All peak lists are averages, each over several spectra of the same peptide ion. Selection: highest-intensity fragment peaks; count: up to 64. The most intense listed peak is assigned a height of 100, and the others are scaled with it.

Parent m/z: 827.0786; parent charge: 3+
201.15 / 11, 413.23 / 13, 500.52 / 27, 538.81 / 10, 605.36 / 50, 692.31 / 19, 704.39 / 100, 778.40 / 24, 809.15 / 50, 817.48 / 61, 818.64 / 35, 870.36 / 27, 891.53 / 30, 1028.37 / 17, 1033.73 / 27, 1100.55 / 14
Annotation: 605.36: y5 | 704.39: y6 | 817.48: y7 | 413.23: b4 | 818.64: y7 M+1
Proposed peptide: Q(pyro)VSDGVAHIHASFN(deam)NTIVTITDR, 0.40; or Q(pyro)VSDGVAHIHASFNN(deam)TIVTITDR, 0.20

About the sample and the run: The sample is from Escherichia coli. Peptide fragmentation: HCD. Fragment tolerance: 0.5 m/z.